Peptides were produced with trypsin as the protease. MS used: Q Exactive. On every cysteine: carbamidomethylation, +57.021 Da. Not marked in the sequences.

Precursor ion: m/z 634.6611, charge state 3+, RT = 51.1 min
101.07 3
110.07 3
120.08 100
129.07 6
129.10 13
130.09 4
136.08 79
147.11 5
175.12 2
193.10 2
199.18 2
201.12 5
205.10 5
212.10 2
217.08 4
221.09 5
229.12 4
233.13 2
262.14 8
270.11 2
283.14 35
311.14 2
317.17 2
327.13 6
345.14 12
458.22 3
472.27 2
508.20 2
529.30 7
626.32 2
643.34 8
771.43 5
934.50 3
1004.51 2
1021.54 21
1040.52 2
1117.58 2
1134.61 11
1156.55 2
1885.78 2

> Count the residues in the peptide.
The peptide is 17 residues long.

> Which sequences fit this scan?
FYGATDIISYKNGPIDK (99%)

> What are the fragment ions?
internal GA-CO: 101.07
imm F: 120.08
internal GA: 129.07
y1-H2O: 129.10
y1-NH3: 130.09
imm Y: 136.08
y1: 147.11
internal YG-CO: 193.10
internal IS: 201.12
internal TD: 217.08
internal YG: 221.09
internal DI: 229.12
y2: 262.14
a2: 283.14
b2: 311.14
internal GATD: 345.14
y4: 472.27
y5: 529.30
y6-NH3: 626.32
y6: 643.34
y7: 771.43
y8: 934.50
y9-NH3: 1004.51
y9: 1021.54
y10-NH3: 1117.58
y10: 1134.61